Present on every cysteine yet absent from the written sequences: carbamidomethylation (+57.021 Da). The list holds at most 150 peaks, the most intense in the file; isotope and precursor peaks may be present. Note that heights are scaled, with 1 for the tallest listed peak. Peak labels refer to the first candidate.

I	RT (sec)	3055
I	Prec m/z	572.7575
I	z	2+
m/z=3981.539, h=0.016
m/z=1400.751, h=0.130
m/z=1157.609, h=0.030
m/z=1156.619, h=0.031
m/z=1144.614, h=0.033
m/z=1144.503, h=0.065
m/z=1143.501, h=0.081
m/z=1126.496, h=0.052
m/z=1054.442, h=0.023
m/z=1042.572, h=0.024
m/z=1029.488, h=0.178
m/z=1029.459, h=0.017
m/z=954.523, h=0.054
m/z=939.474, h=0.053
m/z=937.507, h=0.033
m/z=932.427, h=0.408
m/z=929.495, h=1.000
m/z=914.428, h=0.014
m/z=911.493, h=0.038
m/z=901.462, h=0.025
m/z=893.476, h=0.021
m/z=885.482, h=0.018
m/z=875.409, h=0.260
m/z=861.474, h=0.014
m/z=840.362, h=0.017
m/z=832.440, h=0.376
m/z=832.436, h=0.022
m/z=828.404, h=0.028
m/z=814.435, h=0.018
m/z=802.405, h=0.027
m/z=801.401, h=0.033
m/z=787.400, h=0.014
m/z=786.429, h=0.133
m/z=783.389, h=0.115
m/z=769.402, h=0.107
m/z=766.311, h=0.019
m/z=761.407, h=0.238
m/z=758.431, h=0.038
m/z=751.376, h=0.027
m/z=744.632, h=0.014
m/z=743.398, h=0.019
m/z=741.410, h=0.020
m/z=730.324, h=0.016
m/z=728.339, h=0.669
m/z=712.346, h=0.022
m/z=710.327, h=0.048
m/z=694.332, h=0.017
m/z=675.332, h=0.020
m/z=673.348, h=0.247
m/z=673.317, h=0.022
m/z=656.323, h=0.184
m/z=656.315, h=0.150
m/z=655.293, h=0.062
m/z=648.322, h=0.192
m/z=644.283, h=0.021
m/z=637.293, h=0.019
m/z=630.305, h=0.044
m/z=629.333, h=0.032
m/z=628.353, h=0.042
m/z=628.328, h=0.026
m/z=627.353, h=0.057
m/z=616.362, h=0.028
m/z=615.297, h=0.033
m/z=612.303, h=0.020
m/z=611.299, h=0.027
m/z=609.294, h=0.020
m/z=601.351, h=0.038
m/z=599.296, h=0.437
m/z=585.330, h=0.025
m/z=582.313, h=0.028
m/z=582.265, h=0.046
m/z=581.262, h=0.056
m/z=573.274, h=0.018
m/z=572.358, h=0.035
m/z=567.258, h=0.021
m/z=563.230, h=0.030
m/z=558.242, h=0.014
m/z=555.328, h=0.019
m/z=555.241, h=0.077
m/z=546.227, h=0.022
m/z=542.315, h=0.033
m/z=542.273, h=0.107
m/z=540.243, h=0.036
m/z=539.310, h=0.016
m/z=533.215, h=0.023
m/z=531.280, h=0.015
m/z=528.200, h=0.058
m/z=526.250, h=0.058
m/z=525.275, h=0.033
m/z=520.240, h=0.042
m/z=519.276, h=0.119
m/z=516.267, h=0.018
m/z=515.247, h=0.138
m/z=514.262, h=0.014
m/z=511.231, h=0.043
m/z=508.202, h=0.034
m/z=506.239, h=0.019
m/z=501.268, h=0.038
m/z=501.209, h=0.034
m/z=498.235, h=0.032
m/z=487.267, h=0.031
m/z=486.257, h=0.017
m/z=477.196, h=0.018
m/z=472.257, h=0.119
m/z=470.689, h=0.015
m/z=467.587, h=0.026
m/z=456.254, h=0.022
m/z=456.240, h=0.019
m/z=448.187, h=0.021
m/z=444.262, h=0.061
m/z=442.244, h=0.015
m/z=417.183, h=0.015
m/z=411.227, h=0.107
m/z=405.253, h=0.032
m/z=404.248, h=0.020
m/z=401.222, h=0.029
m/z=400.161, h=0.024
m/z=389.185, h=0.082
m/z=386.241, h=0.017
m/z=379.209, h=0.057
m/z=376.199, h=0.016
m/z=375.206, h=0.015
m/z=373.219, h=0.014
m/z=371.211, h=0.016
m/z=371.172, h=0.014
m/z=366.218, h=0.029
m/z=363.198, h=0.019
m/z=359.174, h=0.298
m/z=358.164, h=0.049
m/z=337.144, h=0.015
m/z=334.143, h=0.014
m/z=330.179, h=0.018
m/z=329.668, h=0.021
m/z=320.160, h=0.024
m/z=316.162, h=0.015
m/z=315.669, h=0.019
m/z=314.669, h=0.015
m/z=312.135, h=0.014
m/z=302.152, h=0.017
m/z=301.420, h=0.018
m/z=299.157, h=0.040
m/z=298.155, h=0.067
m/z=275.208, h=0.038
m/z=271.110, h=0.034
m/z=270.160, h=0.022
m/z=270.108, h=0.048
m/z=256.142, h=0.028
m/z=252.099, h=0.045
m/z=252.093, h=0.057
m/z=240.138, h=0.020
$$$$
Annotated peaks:
379.209: y(3) +GFR
542.273: y(4) +Y
599.296: y(5) +G
728.339: y(6) +E
875.409: y(7) +F
932.427: y(8) +G
1029.488: y(9) +P
515.247: y(9)(2+)
270.108: b(3) +DPG
417.183: b(4) +F
546.227: b(5) +E
766.311: b(7) +GY
710.327: y(6)-H2O
914.428: y(8)-H2O
506.239: y(9)-H2O(2+)
252.099: b(3)-H2O
528.200: b(5)-H2O
389.185: a(4)
1144.503: precursor
302.152: int(PGF)
334.143: int(GFE)
Putative IDs:
#1 DPGFEGYGFR	0.99
Monoisotopic mass: 1143.4985 Da
Share of listed intensity explained: 29%
Backbone bonds with an ion: 7 of 9
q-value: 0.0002
Precursor neutral mass: 1143.500 Da

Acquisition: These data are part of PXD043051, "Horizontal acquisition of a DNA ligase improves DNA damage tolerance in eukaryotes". The sample comes from Adineta vaga. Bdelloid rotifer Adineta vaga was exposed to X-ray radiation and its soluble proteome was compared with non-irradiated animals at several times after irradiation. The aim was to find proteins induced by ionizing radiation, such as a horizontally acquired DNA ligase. Experimental condition: material: whole animal soluble protein extract. The digestion used trypsin. Recorded on timsTOF Pro.